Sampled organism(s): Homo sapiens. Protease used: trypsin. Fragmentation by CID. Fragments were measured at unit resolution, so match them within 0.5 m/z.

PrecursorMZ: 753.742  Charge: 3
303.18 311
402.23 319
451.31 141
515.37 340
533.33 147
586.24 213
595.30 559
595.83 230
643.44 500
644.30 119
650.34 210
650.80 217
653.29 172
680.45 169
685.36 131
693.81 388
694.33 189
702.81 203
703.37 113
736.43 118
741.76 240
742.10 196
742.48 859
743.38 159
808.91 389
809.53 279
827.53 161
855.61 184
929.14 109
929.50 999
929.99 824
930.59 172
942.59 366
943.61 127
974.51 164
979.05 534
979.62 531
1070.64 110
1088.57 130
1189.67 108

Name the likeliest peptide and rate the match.
[TMTpro]-EVFFM[Oxidation]NTQSIVQLVQR
Certainty: 0.99
Competing matches: none

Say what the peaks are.
  303.18 y2
  402.23 y3
  515.37 y4
  533.33 b2
  586.24 y10 2+
  595.30 b7 2+
  643.44 y5
  644.30 y5 13C
  650.34 b8-H2O 2+
  680.45 b3
  693.81 b9-H2O 2+
  702.81 b9 2+
  742.48 y6
  743.38 y6 13C
  808.91 b11 2+
  827.53 b4
  855.61 y7
  929.50 b13 2+
  942.59 y8
  943.61 y8 13C
  974.51 b5
  979.05 b14 2+
  1070.64 y9
  1088.57 b6
  1189.67 b7

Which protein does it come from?
Acetyl-CoA carboxylase 1 (ACACA, Q13085), residues 959 to 974.

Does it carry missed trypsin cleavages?
None were missed.

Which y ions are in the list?
y2, y3, y4, y5, y6, y7, y8, y9 and y10.